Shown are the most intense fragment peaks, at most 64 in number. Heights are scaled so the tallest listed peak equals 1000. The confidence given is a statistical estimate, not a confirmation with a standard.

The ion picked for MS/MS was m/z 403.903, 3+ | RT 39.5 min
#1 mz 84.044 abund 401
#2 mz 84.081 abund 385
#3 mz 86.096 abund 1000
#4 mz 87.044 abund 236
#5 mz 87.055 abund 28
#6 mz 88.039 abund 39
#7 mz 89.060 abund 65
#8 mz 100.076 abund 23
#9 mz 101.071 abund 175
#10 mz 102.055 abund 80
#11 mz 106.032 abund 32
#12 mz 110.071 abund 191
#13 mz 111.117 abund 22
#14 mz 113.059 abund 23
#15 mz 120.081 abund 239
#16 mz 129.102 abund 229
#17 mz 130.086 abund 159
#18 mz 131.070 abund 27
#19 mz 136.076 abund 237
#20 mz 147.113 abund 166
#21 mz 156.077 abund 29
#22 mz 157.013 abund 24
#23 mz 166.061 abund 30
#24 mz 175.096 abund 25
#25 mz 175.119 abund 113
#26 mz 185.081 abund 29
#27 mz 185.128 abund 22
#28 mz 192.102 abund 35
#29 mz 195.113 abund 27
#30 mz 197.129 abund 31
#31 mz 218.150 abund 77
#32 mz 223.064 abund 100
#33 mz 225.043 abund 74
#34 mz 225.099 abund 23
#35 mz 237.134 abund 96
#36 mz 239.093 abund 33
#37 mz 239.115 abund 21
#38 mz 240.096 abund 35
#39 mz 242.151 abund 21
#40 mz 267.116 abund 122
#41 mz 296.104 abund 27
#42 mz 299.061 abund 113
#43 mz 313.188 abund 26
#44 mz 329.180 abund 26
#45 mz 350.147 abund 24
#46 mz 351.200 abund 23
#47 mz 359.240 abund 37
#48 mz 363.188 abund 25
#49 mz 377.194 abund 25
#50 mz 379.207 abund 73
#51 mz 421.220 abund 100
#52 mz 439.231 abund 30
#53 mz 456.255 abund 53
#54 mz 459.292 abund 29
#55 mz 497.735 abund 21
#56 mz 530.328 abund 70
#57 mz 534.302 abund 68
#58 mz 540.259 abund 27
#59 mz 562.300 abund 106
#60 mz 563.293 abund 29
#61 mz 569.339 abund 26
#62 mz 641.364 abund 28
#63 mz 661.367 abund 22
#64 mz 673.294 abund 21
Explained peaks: {"y(1) +K": 147.113, "y(2) +A": 218.150, "y(4) +LQ": 459.292, "y(5) +A": 530.328, "b(2) +VH": 237.134, "b(4) +TT": 439.231, "y(1)-H2O": 129.102, "y(1)-NH3": 130.086, "y(3)-NH3": 329.180, "y(6)-NH3": 641.364, "b(4)-H2O": 421.220, "b(5)-H2O": 534.302, "int. IQA": 313.188, "immonium Q-NH3": 84.044, "immonium K-NH3": 84.081, "immonium L/I": 86.096, "immonium Q": 101.071, "immonium H": 110.071}
Proposed sequence: VHTTIQALQAK (99%)
Elemental formula: C53H92N16O16
Monoisotopic mass: 1208.6877 Da
Explained intensity: 57%
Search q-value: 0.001
Precursor neutral mass: 1208.687 Da

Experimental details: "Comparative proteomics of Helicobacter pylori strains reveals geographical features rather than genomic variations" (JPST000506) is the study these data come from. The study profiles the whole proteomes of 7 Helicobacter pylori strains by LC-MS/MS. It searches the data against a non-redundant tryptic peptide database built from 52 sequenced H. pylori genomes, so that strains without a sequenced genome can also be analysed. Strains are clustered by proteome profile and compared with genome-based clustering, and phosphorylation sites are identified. The digestion used trypsin.